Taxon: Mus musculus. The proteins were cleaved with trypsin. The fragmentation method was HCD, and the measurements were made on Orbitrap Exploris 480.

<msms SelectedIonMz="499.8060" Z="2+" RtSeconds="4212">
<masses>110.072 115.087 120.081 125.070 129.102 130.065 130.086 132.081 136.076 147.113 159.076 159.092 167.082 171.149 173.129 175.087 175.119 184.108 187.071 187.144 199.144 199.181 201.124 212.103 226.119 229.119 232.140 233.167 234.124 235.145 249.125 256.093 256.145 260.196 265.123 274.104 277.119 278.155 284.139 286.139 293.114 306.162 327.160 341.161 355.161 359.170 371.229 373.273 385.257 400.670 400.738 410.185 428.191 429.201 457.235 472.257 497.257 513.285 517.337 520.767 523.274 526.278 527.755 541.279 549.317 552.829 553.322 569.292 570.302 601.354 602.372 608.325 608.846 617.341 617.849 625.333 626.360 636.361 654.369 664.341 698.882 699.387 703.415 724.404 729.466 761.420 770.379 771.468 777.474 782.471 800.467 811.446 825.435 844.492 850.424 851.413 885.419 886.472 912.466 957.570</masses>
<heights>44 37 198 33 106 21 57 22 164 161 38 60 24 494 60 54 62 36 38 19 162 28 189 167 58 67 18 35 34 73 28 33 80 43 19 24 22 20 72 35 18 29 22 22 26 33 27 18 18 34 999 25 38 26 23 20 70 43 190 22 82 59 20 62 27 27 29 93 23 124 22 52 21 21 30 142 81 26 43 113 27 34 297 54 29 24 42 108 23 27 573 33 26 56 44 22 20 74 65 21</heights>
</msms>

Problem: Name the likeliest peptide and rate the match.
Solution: VVPWGSILK, probable, 95%

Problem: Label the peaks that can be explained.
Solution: y1 = 147.113, y2 = 260.196, y5 = 517.337, y6 = 703.415, y7 = 800.467, y7^2+ = 400.738, b2 = 199.144, y1-H2O = 129.102, y1-NH3 = 130.086, b6-H2O = 608.325, a2 = 171.149, int(SI-CO) = 173.129, int(SI) = 201.124, int(PW-CO) = 256.145, int(PW) = 284.139, int(PWG) = 341.161, int(GSIL) = 371.229, int(PWGS) = 428.191, int(PWGSI) = 541.279, imm W = 159.092

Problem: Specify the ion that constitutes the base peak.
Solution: The ion observed at m/z 400.738 is y7^2+. It represents the last 7 residues (PWGSILK), charge 2+.